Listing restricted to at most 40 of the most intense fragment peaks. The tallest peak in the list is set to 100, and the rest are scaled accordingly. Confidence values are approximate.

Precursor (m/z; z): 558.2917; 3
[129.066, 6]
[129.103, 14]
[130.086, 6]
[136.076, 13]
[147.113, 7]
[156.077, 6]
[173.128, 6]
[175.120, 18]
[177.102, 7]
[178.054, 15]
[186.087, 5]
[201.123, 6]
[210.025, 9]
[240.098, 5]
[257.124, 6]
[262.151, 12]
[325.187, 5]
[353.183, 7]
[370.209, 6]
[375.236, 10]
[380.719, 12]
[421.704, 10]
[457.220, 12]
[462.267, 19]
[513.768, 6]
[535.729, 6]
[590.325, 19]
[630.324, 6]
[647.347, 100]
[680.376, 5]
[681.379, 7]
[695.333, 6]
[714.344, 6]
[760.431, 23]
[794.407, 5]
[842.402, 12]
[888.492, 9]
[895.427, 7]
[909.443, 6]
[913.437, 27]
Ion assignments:
175.120 → y1 +R
262.151 → y2 +S
375.236 → y3 +L
462.267 → y4 +S
590.325 → y5 +Q
647.347 → y6 +G
760.431 → y7 +L
380.719 → y7^2
888.492 → y9 +GA
257.124 → b2 +QQ
370.209 → b3 +I
714.344 → b6 +QTD
842.402 → b8 +AG
913.437 → b9 +A
630.324 → y6-NH3
240.098 → b2-NH3
353.183 → b3-NH3
895.427 → b9-H2O
129.066 → int AG
173.128 → int SL-CO
186.087 → int GQ
201.123 → int SL
Peptide: QQIQTDAGALGQSLSR
How sure: 99%
Alternative assignments: -
Error: -0.4 ppm
Cleavages seen: 12 of 15
Organism: Dictyostelium discoideum
Neutral mass: 1671.853 Da
Residues the ladder does not order: Q4-D6

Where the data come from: Species of origin: Dictyostelium discoideum. Experimental condition: strain: AX3; genotype: wild type; treatment: immunoprecipitation with anti-O-Ser-fucose antibody; extract: anti-FOS immunoprecipitate. Proteolytic enzyme: trypsin. Instrument = Q Exactive Plus; fragmentation = HCD.